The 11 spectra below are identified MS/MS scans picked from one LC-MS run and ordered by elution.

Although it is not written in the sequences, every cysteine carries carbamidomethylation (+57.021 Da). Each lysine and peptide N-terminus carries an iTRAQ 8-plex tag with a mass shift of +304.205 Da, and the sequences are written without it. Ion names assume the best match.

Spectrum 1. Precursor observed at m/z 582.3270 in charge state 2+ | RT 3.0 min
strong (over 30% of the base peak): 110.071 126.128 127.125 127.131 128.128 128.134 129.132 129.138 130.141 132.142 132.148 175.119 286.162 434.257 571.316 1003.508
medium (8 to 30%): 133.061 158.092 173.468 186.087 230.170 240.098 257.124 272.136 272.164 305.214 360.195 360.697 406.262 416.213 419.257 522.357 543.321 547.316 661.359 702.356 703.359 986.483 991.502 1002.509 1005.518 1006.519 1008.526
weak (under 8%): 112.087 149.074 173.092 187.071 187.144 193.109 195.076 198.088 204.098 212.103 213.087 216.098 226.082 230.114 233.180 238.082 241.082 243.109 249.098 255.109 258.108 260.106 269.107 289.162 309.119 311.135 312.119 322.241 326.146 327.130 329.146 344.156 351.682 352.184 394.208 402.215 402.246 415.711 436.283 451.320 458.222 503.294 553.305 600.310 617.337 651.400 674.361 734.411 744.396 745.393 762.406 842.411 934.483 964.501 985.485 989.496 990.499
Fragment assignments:
imm(R-NH3)	112.087
y1-NH3+	158.092
y1+	175.119
y2-NH3+	272.136
y2+	289.162
tag ion	305.214
y3+	402.246
b1+	419.257
y4+	503.294
b2+	547.316
y5-NH3+	600.310
y5+	617.337
b3+	661.359
a4+	734.411
b4-H2O+	744.396
y6+	745.393
b4+	762.406
Call: NQNTINR (high)
Molecular formula: C40[13C]7H82N17[15N]O16
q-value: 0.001

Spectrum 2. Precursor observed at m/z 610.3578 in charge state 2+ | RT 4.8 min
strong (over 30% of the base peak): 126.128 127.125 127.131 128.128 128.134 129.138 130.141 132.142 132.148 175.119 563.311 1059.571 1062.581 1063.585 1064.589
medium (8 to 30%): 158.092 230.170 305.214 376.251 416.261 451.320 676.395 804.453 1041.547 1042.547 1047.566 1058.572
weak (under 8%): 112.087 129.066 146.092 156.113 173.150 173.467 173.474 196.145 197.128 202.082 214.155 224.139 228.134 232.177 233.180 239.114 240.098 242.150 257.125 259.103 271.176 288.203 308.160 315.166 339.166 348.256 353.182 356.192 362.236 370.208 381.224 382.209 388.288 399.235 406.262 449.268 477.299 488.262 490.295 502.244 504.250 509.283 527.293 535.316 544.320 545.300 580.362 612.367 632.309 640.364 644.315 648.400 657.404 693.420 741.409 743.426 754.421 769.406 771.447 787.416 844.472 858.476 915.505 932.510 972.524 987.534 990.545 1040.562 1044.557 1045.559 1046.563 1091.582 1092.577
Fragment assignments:
imm(R-NH3)	112.087
y1-NH3+	158.092
y1+	175.119
y2-NH3+	271.176
y2+	288.203
tag ion	305.214
b1+	362.236
y3-NH3+	399.235
y3+	416.261
b2+	449.268
y4-NH3+	527.293
a3+	535.316
y4+	544.320
b3-H2O+	545.300
b3+	563.311
a4+	648.400
y5+	657.404
b4+	676.395
y6-NH3+	754.421
y6+	771.447
b5+	804.453
y7+	858.476
b6+	932.510
Call: GSNLQQIR (high)
Molecular formula: C44[13C]7H90N17[15N]O16
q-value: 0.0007

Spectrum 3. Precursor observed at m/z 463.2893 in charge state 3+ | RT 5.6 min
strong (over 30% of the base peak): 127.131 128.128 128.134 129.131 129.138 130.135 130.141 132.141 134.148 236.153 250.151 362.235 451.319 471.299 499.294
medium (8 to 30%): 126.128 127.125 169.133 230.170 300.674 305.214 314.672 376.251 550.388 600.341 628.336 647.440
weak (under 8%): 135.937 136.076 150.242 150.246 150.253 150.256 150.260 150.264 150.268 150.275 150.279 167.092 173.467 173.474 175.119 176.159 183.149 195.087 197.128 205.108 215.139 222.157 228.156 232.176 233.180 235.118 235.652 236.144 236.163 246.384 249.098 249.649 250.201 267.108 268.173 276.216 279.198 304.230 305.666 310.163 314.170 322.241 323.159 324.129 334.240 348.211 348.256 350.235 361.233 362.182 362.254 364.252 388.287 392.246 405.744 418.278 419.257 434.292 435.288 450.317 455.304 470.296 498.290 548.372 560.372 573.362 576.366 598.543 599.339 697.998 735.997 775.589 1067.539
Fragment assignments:
b2++	250.151
tag ion	305.214
b3-H2O++	305.666
b3++	314.672
a1+	334.240
b1+	362.235
y1-NH3+	434.292
y1+	451.319
a2+	471.299
b2+	499.294
y2+	550.388
a3+	600.341
b3+	628.336
y3+	647.440
Call: GHELPVK (high); or GHEIPVK (very low)
Molecular formula: C49[13C]14H106N16[15N]2O16
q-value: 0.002

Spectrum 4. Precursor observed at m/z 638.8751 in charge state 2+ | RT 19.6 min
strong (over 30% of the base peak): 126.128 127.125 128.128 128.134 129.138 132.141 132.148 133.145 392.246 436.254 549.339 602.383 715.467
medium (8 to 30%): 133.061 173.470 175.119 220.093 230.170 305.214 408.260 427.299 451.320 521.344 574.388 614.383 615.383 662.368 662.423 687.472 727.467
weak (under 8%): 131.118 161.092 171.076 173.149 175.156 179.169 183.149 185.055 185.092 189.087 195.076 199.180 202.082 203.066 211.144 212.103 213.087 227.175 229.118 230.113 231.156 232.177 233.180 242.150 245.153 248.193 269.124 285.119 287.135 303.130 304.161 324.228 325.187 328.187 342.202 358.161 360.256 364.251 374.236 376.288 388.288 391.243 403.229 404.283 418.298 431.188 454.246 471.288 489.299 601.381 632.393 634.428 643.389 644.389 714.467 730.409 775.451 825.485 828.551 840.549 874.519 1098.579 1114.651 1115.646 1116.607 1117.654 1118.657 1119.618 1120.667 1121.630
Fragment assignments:
y1+	175.119
y2-NH3+	287.135
y2+	304.161
tag ion	305.214
y3+	403.229
b1+	418.298
y5+	615.383
b3+	662.368
y6+	730.409
b4+	775.451
b5+	874.519
Call: LEDIVVER (high)
Molecular formula: C49[13C]7H97N14[15N]O18
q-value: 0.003

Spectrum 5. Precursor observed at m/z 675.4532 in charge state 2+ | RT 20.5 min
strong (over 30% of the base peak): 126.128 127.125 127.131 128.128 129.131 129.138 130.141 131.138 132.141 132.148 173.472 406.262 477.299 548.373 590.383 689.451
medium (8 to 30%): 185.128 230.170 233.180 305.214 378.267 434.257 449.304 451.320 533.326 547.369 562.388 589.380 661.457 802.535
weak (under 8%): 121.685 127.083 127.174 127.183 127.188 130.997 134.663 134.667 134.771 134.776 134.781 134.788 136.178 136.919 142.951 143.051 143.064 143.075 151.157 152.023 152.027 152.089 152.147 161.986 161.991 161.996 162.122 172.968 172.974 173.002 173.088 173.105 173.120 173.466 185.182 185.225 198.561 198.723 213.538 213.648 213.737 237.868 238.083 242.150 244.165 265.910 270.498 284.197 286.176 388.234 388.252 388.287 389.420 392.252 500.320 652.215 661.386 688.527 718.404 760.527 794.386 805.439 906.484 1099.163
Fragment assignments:
AIV internal	284.197
tag ion	305.214
a1+	378.267
b1+	406.262
a2+	449.304
y1+	451.320
b2+	477.299
y2+	548.373
a3+	562.388
b3+	590.383
y3+	661.457
b4+	689.451
y4+	760.527
b5+	802.535
Call: TAIVIPK (very high)
Molecular formula: C49[13C]14H112N14[15N]2O15
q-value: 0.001

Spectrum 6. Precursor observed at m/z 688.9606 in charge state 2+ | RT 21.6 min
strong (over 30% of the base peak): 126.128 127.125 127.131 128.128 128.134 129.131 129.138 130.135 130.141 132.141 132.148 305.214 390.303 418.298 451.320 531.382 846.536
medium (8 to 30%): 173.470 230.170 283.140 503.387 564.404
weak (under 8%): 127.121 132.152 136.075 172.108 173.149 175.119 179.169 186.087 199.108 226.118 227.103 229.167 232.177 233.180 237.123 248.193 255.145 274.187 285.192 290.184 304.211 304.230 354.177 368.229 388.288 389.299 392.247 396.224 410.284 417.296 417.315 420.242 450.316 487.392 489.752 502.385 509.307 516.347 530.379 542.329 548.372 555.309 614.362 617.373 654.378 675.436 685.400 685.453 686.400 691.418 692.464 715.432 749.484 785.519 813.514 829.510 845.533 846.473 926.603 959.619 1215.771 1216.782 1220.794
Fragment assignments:
PGQ internal	283.140
tag ion	305.214
a1+	390.303
IPGQ internal	396.224
b1+	418.298
y1+	451.320
a2+	503.387
b2+	531.382
y2+	564.404
y3-NH3+	675.436
b4+	685.453
y3+	692.464
y4+	749.484
a5+	785.519
b5+	813.514
y5-NH3+	829.510
y5+	846.536
b6+	926.603
y6+	959.619
Call: LIPGQIK (very high)
Molecular formula: C50[13C]14H113N15[15N]2O15
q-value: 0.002

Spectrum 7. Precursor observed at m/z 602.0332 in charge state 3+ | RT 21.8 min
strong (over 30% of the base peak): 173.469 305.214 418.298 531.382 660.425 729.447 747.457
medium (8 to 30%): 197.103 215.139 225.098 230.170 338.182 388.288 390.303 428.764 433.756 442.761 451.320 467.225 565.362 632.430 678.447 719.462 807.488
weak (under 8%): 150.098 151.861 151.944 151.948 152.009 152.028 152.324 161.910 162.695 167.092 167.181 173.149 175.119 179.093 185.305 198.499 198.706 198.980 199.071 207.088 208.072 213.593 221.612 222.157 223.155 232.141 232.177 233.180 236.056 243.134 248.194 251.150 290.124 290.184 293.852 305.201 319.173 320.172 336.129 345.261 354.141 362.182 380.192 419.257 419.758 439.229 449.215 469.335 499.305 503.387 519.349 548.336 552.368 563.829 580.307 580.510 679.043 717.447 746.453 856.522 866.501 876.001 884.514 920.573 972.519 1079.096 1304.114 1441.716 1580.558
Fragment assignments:
SH-CO internal	197.103
SH-H2O internal	207.088
IE-CO internal	215.139
HL-CO internal	223.155
SH internal	225.098
IE internal	243.134
HL internal	251.150
tag ion	305.214
SHL-H2O internal	320.172
ESH-H2O internal	336.129
SHL internal	338.182
ESH internal	354.141
HLE-H2O internal	362.182
HLE internal	380.192
a1+	390.303
b1+	418.298
b5-H2O++	433.756
b5++	442.761
y1+	451.320
IESH internal	467.225
b6++	499.305
a2+	503.387
b2+	531.382
y2-NH3+	548.336
b7++	563.829
y2+	565.362
a3+	632.430
b3+	660.425
y3+	678.447
a4+	719.462
b4-H2O+	729.447
b4+	747.457
y4+	807.488
a5+	856.522
b5-H2O+	866.501
b5+	884.514
y5+	920.573
Call: LIESHLELNK (very high)
Molecular formula: C67[13C]14H138N20[15N]2O23
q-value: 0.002

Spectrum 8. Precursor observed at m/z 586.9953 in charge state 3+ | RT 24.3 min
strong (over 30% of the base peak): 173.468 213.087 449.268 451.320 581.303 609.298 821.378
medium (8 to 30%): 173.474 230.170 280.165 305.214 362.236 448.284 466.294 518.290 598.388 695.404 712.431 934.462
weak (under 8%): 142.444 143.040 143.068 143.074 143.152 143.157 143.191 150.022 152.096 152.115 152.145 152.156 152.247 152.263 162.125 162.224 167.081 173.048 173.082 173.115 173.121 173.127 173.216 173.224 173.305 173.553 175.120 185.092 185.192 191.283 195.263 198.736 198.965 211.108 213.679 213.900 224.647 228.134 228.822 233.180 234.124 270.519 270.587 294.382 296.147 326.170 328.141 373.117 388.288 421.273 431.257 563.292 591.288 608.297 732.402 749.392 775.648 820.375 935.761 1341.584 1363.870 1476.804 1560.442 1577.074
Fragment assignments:
PD-CO internal	185.092
PD internal	213.087
IN internal	228.134
tag ion	305.214
PDL internal	326.170
b1+	362.236
CPD internal	373.117
a2+	421.273
b2-H2O+	431.257
b2+	449.268
y1+	451.320
b3-H2O+	591.288
y2+	598.388
b3+	609.298
y3-NH3+	695.404
y3+	712.431
b5+	821.378
b6+	934.462
Call: GSCPDLINFK (very high)
Molecular formula: C64[13C]14H127N19[15N]2O22S
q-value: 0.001

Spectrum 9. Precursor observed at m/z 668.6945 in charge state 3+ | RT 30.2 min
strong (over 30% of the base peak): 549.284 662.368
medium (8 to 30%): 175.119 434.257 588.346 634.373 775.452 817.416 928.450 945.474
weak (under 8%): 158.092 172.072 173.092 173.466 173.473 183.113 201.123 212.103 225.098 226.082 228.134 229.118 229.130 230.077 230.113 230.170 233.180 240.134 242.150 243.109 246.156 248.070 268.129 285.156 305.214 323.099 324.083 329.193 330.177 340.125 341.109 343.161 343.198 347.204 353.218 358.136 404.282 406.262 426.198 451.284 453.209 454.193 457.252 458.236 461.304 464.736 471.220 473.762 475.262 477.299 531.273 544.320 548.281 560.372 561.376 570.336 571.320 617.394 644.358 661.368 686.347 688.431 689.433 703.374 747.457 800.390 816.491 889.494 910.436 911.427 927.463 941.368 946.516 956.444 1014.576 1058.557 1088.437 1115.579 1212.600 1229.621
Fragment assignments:
y1-NH3+	158.092
NG internal	172.072
TA internal	173.092
y1+	175.119
DI-CO internal	201.123
QT-H2O internal	212.103
IN internal	228.134
DI internal	229.118
y2-NH3+	229.130
ND internal	230.077
QT internal	230.113
LQ internal	242.150
QN internal	243.109
y2+	246.156
ING internal	285.156
tag ion	305.214
y3-H2O+	329.193
y3-NH3+	330.177
NDL internal	343.161
LQT internal	343.198
y3+	347.204
QND internal	358.136
a1+	406.262
b1+	434.257
y4-H2O+	457.252
y4-NH3+	458.236
LQND internal	471.220
y4+	475.262
b2-H2O+	531.273
b2+	549.284
y5-H2O+	570.336
y5-NH3+	571.320
y5+	588.346
a3+	634.373
b3-H2O+	644.358
b3+	662.368
y6-NH3+	686.347
y6+	703.374
a4+	747.457
b4+	775.452
y7-NH3+	800.390
y7+	817.416
b5+	889.494
y8-H2O+	927.463
y8-NH3+	928.450
y8+	945.474
b6+	946.516
y9+	1058.557
y10+	1115.579
y11-NH3+	1212.600
y11+	1229.621
Call: EDIINGLQNDLQTAR (very high)
Molecular formula: C77[13C]7H142N25[15N]O30
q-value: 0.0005

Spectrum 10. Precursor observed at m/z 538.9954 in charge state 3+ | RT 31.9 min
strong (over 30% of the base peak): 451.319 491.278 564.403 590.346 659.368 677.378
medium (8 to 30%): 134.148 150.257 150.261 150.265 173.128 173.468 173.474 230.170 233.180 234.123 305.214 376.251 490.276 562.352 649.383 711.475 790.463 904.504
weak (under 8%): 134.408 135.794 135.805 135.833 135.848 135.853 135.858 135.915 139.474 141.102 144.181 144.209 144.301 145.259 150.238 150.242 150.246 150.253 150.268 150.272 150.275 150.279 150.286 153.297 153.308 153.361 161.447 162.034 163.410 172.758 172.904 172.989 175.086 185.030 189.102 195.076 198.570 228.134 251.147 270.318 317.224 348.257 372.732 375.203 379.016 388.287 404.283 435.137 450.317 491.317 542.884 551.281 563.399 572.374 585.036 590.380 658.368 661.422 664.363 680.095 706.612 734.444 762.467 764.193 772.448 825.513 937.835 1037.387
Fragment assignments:
IN internal	228.134
tag ion	305.214
a1+	348.257
INF internal	375.203
b1+	376.251
y1+	451.319
b2+	491.278
a3+	562.352
y2+	564.403
b3+	590.346
a4+	649.383
b4-H2O+	659.368
b4+	677.378
y3+	711.475
a5+	762.467
b5-H2O+	772.448
b5+	790.463
y4+	825.513
b6+	904.504
Call: ADVSINFLK (very high)
Molecular formula: C60[13C]14H123N17[15N]2O20
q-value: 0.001

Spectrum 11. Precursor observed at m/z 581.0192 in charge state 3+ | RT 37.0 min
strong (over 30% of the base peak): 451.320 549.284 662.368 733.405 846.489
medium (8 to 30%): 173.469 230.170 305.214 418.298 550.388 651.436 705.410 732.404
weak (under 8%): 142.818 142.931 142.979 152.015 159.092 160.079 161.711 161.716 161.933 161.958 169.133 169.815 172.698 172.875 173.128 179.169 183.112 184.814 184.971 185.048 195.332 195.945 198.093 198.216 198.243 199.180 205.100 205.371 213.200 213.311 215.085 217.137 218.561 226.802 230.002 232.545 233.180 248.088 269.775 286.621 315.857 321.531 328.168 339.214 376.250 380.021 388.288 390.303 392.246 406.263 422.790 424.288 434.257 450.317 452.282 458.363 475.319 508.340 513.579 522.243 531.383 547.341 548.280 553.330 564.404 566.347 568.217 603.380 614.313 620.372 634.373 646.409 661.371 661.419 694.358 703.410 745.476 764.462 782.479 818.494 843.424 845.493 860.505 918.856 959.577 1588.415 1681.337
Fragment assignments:
tag ion	305.214
a1+	406.263
b1+	434.257
y1+	451.320
b2+	549.284
y2+	550.388
a3+	634.373
y3+	651.436
b3+	662.368
a4+	705.410
b4+	733.405
y4-H2O+	764.462
y4+	782.479
a5+	818.494
b5+	846.489
b6+	959.577
Call: EDLALIMTVK (very high)
Molecular formula: C64[13C]14H137N17[15N]2O22S
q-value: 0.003

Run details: The sample is from Saccharomyces cerevisiae. Digested with trypsin. Peptides were fragmented with HCD.